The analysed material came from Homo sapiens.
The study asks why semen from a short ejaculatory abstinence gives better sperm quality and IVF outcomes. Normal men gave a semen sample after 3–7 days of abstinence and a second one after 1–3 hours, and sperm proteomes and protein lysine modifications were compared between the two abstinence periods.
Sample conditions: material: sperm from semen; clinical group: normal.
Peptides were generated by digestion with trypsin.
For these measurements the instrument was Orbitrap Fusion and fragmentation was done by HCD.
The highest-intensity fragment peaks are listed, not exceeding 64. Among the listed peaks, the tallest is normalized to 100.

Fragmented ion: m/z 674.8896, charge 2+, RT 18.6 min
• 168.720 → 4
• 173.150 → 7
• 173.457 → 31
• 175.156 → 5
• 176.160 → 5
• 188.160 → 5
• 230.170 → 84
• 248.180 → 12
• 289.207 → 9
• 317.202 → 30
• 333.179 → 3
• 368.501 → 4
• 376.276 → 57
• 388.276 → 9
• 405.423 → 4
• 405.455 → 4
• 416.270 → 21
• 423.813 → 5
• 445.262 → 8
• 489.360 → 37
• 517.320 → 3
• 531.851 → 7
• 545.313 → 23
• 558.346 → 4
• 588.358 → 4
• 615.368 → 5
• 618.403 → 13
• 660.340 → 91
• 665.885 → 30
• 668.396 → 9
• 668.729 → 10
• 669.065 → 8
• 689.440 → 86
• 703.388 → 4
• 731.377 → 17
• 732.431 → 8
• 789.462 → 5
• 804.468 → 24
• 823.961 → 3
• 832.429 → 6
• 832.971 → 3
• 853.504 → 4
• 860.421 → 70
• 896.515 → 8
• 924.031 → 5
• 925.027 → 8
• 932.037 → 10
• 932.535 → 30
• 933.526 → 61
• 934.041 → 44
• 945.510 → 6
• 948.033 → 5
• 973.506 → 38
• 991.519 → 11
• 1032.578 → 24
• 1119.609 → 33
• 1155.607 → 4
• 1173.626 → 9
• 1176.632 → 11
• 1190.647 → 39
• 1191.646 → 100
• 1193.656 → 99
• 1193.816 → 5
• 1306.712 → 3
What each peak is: 376.28 y1 +K[TMT6plex]; 489.36 y2 +I; 618.40 y3 +E; 689.44 y4 +A; 804.47 y5 +D; 1032.58 y7 +VE; 317.20 b1 +[TMT6plex]-S; 416.27 b2 +V; 545.31 b3 +E; 660.34 b4 +D; 731.38 b5 +A; 860.42 b6 +E; 973.51 b7 +I; 289.21 a1; 388.28 a2; 517.32 a3; 832.43 a6; 945.51 a7; 665.89 precursor-H2O 2+; 230.17 cleaved tag
Candidate: [TMT6plex]-SVEDAEIK[TMT6plex]
Match probability: 0.99
Molecular formula: C53[13C]8H103N11[15N]2O20; Theoretical neutral mass: 1347.7651 Da; Mass error: -0.4 ppm; Intensity explained: 51%; Bonds covered: 7 of 7; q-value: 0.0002; From protein: Testis-specific serine kinase substrate (TSKS, Q9UJT2); Protein's organism: Homo sapiens; Neutral mass: 1347.765 Da